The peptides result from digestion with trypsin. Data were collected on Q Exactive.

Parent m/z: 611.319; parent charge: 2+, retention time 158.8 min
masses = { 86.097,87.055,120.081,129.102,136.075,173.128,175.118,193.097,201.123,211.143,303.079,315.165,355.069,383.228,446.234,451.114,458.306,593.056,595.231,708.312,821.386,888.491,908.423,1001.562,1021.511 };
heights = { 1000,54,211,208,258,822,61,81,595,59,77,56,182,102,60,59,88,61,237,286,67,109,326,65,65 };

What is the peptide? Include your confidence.
SILSILC[+45.9877]NQGK
Conf.: very strong

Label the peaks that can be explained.
86.097 (immonium L/I), 173.128 (a2), 201.123 (b2), 908.423 (y8), 708.312 (y6), 595.231 (y5), 129.102 (y1-H2O), 383.228 (b4-H2O), 821.386 (y7), 1021.511 (y9), 446.234 (y4), 315.165 (y3-NH3), 87.055 (immonium N)

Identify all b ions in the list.
b2.

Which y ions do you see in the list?
y4, y5, y6, y7, y8 and y9.